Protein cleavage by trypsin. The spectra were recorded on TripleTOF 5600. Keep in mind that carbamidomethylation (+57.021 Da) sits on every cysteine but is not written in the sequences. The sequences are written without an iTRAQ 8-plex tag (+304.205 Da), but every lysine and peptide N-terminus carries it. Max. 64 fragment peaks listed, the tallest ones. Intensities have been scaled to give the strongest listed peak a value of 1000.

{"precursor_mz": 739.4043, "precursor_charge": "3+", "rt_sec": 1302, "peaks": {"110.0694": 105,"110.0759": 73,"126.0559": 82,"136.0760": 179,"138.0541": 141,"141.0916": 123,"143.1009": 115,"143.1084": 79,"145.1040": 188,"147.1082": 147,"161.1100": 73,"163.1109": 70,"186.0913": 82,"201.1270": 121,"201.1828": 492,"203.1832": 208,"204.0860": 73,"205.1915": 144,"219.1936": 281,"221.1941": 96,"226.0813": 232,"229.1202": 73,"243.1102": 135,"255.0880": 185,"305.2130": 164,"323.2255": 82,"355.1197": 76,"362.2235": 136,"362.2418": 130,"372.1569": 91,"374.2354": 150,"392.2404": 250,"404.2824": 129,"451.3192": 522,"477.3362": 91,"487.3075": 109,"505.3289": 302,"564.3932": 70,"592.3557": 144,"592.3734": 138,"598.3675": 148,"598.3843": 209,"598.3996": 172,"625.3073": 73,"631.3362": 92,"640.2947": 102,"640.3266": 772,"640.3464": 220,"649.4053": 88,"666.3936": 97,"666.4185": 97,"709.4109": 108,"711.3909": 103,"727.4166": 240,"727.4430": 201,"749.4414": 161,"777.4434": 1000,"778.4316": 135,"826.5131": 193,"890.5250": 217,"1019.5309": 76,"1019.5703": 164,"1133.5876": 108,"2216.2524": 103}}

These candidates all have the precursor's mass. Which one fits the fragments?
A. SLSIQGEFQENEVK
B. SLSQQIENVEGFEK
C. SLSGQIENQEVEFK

SLSGQIENQEVEFK (C). The b and y ions that match come to 6 for A, 5 for B and 10 for C.

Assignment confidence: 99%
Assigned peaks: y1 +K 451.3192 | y2 +F 598.3843 | y3 +E 727.4166 | y4 +V 826.5131 | b1 +S 392.2404 | b2 +L 505.3289 | b3 +S 592.3557 | b5 +GQ 777.4434 | b6 +I 890.5250 | b7 +E 1019.5703 | y3-H2O 709.4109 | y9-H2O 2+ 711.3909 | a2 477.3362 | a5 749.4414 | cleaved tag 305.2130